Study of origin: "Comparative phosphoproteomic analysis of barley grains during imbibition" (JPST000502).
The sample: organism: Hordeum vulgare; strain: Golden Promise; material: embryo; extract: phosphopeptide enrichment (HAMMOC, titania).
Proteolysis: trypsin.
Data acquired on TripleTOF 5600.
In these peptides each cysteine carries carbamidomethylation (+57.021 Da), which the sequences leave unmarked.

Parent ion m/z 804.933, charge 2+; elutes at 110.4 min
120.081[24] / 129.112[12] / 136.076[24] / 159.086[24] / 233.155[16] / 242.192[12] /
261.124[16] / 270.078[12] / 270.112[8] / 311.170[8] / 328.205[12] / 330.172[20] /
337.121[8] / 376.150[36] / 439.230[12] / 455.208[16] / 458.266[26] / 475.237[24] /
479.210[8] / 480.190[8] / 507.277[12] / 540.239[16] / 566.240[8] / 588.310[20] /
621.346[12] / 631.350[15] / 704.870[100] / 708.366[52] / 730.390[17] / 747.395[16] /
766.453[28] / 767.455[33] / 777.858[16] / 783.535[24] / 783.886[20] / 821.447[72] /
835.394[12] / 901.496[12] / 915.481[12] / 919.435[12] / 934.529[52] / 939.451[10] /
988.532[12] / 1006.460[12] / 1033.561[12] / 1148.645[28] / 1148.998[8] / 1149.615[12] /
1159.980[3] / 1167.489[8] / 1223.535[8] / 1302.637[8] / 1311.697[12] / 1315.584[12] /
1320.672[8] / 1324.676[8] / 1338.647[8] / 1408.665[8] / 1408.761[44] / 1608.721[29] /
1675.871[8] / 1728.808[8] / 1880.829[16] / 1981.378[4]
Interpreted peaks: 458.266: y4, 621.346: y5, 708.366: y6, 821.447: y7, 934.529: y8, 1148.645: y10, 1311.697: y11, 1408.761: y12, 704.870: y12^2, 901.496: b8, 988.532: b9, 376.150: internal-PYD, 129.112: immonium R, 136.076: immonium Y
What it could be:
  VTPYDVLLSYPVSR | 0.99
Modified residues: none | Chemical formula: C75H117N17O22 | Cleavages seen: 8 of 13 | Order not fixed by the main ion series: V1-T2, D5-V6, P11-R14